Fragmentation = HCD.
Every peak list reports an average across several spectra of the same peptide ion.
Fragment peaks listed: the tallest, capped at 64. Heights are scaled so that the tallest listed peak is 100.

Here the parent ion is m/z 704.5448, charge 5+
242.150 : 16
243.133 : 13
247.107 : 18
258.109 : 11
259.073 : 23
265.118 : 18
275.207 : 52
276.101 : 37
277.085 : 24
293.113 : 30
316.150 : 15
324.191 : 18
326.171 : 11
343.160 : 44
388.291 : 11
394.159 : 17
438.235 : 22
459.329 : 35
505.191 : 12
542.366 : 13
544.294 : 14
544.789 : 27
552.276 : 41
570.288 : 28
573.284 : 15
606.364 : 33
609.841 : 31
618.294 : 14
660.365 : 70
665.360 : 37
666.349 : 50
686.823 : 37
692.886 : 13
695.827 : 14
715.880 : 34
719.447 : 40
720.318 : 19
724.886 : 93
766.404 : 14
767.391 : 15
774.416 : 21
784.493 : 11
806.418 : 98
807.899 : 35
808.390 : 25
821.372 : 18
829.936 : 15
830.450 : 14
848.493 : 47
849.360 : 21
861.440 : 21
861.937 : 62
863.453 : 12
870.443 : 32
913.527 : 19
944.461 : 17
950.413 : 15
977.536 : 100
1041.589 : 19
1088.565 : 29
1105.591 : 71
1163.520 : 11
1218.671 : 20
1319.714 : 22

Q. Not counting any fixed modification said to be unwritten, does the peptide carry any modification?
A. Yes, list oxidation on M8, oxidation on M15 and oxidation on M25.

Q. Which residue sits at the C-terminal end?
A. K = lysine.

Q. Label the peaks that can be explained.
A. 275.207 y2 +KK, 388.291 y3 +L, 459.329 y4 +A, 606.364 y5 +M(+15.99), 719.447 y6 +L, 848.493 y7 +E, 977.536 y8 +E, 1105.591 y9 +Q, 1218.671 y10 +L, 609.841 y10^2, 1319.714 y11 +T, 660.365 y11^2, 724.886 y12^2 +E, 806.418 y13^2 +Y, 870.443 y14^2 +Q, 570.288 b5, 695.827 b12^2, 542.366 y5-64, 784.493 y7-64, 913.527 y8-64, 1041.589 y9-64, 1088.565 y9-17, 544.294 y9-18^2, 544.789 y9-17^2, 692.886 y12-64^2, 715.880 y12-18^2, 774.416 y13-64^2, 861.440 y14-18^2, 861.937 y14-17^2, 324.191 b3-17, 438.235 b4-18, 552.276 b5-18, 665.360 b6-18, 666.349 b6-17, 766.404 b7-18, 767.391 b7-17, 686.823 b12-18^2, 242.150 int. LQ, 243.133 int. LE, 258.109 int. QE, 259.073 int. M(+15.99)E-18, 265.118 int. YE-28, 276.101 int. M(+15.99)Q, 277.085 int. M(+15.99)E, 293.113 int. YE, 316.150 int. SDL, 343.160 int. LDN, 394.159 int. YET, 505.191 int. DLEM(+15.99)

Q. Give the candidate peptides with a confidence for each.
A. QVLDNLTM(+15.99)EKSDLEM(+15.99)QYETLQEELM(+15.99)ALKK
Match confidence: 99%

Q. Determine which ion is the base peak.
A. The annotation at m/z 977.536 is y8, which stands for the last 8 residues (EELMALKK), charge 1+.